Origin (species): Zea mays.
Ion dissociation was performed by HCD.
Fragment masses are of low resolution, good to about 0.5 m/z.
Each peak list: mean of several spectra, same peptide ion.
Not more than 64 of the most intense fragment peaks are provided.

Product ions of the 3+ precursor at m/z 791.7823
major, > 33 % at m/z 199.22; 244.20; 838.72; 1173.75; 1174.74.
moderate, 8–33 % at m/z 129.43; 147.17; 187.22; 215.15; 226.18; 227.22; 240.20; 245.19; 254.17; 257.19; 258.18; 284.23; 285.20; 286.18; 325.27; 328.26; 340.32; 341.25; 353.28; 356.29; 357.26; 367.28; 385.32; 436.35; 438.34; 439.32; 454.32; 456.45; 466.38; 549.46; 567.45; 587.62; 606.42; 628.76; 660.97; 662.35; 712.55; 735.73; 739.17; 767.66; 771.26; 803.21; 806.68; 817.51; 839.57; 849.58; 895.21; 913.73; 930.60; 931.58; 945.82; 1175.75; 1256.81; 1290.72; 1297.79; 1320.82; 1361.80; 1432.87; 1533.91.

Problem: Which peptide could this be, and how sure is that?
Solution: {"LLGTVTIAAGGVM[Oxidation]PNIHQNLLPK": "99%"}

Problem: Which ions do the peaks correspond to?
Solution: y1 (147.17); a2 (199.22); y2-H2O (226.18); b2 (227.22); y2 (244.20); b3 (284.23); y3-NH3 (340.32); y3 (357.26); b4-H2O (367.28); b4 (385.32); b5-H2O (466.38); b6-H2O or y5-NH3 (567.45); y10++ (587.62); y11++ (660.97); y6 (712.55); y13++ (739.17); y14++ (767.66); y15++ (803.21); y16++ (838.72); y7 (849.58); y17++ (895.21); y18++ (945.82); y10 (1173.75); y10 isotope (1174.74); b14 (1297.79); y11 (1320.82); y14 (1533.91)

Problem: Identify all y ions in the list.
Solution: y1, y2, y3, y6, y7, y10, y11, y13, y14, y15, y16, y17 and y18.

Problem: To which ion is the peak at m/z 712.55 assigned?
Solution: The peak at m/z 712.55 is y6: the last 6 residues (QNLLPK), charge 1+.